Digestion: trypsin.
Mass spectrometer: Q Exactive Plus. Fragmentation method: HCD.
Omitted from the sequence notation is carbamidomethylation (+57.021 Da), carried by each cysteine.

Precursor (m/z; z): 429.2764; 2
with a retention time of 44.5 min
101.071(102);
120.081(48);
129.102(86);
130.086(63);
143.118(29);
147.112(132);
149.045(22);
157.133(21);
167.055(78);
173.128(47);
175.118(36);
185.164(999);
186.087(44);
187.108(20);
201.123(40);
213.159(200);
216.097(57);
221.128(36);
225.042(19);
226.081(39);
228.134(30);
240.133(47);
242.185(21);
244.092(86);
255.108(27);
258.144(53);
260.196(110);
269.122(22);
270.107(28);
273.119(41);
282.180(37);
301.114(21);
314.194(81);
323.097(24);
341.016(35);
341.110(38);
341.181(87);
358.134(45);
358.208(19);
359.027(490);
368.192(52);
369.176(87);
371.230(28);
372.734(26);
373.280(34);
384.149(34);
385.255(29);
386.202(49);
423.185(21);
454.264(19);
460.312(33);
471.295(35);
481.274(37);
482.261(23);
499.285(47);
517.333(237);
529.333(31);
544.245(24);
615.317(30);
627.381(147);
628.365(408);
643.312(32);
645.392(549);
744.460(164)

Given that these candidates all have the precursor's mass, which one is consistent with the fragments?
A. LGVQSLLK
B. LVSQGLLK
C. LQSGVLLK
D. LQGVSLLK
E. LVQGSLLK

E: LVQGSLLK. How many b and y ions does each candidate match? 6 for A, 7 for B, 6 for C, 6 for D and 9 for E.

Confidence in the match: 99%
Peak assignments: 147.112 is y1; 260.196 is y2; 373.280 is y3; 460.312 is y4; 517.333 is y5; 645.392 is y6; 744.460 is y7; 372.734 is y7 2+; 213.159 is b2; 129.102 is y1-H2O; 130.086 is y1-NH3; 242.185 is y2-H2O; 627.381 is y6-H2O; 628.365 is y6-NH3; 314.194 is y6-H2O 2+; 185.164 is a2; 173.128 is SL-CO internal; 186.087 is QG internal; 201.123 is SL internal; 228.134 is VQ internal; 240.133 is GSL-H2O internal; 255.108 is QGS-H2O internal; 258.144 is GSL internal; 273.119 is QGS internal; 371.230 is GSLL internal; 386.202 is QGSL internal; 101.071 is Imm-Q